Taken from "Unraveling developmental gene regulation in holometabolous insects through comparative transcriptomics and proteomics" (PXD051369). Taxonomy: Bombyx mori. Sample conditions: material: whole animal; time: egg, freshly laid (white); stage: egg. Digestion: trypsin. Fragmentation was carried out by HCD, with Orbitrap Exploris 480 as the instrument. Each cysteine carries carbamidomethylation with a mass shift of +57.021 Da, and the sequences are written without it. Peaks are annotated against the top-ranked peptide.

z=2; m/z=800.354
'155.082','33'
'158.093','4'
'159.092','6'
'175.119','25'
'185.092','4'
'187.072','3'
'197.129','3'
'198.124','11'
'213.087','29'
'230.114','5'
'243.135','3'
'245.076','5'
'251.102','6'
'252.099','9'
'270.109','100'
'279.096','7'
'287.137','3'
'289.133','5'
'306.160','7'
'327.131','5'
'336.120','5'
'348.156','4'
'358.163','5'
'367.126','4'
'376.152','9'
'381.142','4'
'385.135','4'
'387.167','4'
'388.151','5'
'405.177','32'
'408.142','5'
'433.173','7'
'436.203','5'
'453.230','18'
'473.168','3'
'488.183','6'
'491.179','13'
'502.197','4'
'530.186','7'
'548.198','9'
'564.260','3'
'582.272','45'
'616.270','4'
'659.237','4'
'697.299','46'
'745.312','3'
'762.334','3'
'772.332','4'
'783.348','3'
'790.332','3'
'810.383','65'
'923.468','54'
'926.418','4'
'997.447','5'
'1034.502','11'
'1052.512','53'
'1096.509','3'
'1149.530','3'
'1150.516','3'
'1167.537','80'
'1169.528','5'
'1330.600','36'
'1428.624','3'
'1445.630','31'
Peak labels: y1 175.119, y2 306.160, y3 453.230, y4 582.272, y5 697.299, y6 810.383, y7 923.468, y8 1052.512, y9 1167.537, y10 1330.600, y11 1445.630, b2 155.082, b3 270.109, b4 433.173, b5 548.198, b7 790.332, y1-NH3 158.093, y2-NH3 289.133, y3-NH3 436.203, y4-H2O 564.260, y8-H2O 1034.502, y9-H2O 1149.530, y9-NH3 1150.516, b3-H2O 252.099, b5-H2O 530.186, b6-H2O 659.237, a4 405.177, a7 762.334, int PD-CO 185.092, int PD 213.087, int EL 243.135, int DE 245.076, int DY-CO 251.102, int DY 279.096, int DEL 358.163, int PDY 376.152, int YDE 408.142, int PDYD 491.179
Peptide call: GPDYDELLDEFMR, 99%
Mods: none | Calculated monoisotopic mass: 1598.6923 Da | Share of listed intensity explained: 88% | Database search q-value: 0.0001 | Species: Bombyx mori | Precursor neutral mass: 1598.693 Da | Residues whose order the peaks leave open: G1-P2